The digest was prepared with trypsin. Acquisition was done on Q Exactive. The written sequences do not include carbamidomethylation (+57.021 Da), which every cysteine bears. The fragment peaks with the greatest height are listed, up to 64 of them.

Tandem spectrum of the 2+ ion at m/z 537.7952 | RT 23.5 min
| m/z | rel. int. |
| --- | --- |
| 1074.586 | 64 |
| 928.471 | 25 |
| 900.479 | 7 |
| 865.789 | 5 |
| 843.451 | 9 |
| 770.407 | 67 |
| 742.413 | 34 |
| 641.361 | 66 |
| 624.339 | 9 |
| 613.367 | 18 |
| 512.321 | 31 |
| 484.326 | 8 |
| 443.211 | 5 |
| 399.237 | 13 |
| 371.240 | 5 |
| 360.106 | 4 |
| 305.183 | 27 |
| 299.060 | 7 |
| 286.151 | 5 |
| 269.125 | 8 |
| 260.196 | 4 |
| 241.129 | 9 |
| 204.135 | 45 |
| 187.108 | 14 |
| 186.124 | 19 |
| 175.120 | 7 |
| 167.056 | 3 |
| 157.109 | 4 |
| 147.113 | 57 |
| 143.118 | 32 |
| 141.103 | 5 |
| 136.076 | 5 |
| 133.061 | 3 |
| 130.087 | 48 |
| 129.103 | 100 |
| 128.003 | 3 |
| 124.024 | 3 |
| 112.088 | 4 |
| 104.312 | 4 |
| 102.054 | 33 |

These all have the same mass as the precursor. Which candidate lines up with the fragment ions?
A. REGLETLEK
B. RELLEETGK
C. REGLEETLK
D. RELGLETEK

Answer: B, RELLEETGK. The matched b and y ions number 3 for A, 9 for B, 4 for C and 4 for D.

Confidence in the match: confident, 99%
Ions assigned: 102.054 [E immonium]; 112.088 [R-NH3 immonium]; 129.103 [y_1-H2O]; 130.087 [y_1-NH3]; 147.113 [y_1]; 186.124 [y_2-H2O]; 187.108 [y_2-NH3]; 204.135 [y_2]; 269.125 [b_2-NH3]; 286.151 [b_2]; 305.183 [y_3]; 371.240 [a_3]; 399.237 [b_3]; 484.326 [a_4]; 512.321 [b_4]; 613.367 [a_5]; 624.339 [b_5-NH3]; 641.361 [b_5]; 742.413 [a_6]; 770.407 [b_6]; 900.479 [y_8-H2O]; 928.471 [b_8]; 1074.586 [precursor]